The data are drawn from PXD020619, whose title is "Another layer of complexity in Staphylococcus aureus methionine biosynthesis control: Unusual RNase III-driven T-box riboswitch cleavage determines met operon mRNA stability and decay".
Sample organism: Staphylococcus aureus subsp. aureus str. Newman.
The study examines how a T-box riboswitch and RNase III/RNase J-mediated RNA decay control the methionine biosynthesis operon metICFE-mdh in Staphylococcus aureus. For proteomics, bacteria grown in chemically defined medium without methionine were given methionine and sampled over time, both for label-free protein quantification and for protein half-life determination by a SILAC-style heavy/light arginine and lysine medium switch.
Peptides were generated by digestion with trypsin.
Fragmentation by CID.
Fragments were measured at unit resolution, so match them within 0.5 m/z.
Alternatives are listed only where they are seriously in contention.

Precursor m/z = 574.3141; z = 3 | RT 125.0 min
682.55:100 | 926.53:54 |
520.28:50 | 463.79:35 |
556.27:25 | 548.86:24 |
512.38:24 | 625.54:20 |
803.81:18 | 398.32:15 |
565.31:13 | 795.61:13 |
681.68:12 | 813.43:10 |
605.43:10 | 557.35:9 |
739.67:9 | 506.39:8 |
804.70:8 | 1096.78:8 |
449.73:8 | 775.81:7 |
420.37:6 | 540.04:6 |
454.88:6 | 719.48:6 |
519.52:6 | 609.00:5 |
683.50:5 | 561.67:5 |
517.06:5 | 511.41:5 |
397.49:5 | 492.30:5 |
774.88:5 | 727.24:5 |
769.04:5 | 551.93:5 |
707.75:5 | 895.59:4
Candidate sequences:
1) DFNHAVEIIGIDIVR(+10) (0.99)
Modified residues: a heavy SILAC label on R15 | Monoisotopic mass: 1719.9183 Da | Mass error: +1.2 ppm | Explained intensity: 72% | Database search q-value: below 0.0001 | Species: Staphylococcus aureus | Order not fixed by the main ion series: F2-V6
Marked peaks: y3 at 397.49 | y7^2 or b7-H2O^2 at 398.32 | b8^2 at 463.79 | y4 at 512.38 | y9^2 at 519.52 | b9^2 at 520.28 | b10-H2O^2 at 540.04 | b10^2 at 548.86 | b11^2 at 605.43 | y5 at 625.54 | y6 at 682.55 | y6 M+1 at 683.50 | b13^2 at 719.48 | b14^2 at 769.04 | y7 at 795.61 | y14^2 at 803.81 | b7 at 813.43 | b8 at 926.53 | b10 at 1096.78